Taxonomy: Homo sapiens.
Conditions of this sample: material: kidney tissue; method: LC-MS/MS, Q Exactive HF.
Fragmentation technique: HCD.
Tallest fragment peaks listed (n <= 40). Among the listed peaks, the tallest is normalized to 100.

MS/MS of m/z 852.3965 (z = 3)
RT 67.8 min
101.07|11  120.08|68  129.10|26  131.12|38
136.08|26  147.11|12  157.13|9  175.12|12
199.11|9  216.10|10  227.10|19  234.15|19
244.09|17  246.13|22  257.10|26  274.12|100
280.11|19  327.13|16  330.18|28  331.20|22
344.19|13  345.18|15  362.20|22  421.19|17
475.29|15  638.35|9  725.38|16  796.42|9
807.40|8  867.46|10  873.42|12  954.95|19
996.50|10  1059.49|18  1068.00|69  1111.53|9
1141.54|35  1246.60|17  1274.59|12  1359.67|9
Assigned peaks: 147.11 [y1], 234.15 [y2], 362.20 [y3], 475.29 [y4], 638.35 [y5], 725.38 [y6], 796.42 [y7], 867.46 [y8], 996.50 [y9], 1111.53 [y10], 1274.59 [y11], 873.42 [y16^2+], 954.95 [y17^2+], 1068.00 [y19^2+], 1141.54 [y20^2+], 274.12 [b2], 421.19 [b3], 129.10 [y1-H2O], 344.19 [y3-H2O], 345.18 [y3-NH3], 1059.49 [y19-NH3^2+], 246.13 [a2], 199.11 [PE-CO internal], 216.10 [QS internal], 227.10 [PE internal], 101.07 [immonium Q], 120.08 [immonium F], 136.08 [immonium Y]
Potential peptides:
  IC[+57.0215]FPEYTGANKYDEAASYIQSK	firm
PTMs: carbamidomethylation on C2
Precursor mass error: -0.4 ppm
Intensity explained: 74%
Protein: Guanine nucleotide-binding protein G(i) subunit alpha-2 (GNAI2, P04899)
Position in protein: 286-307
Neutral mass: 2554.168 Da
Stretches of unproven order: I1-C2, P4-E5, T7-K11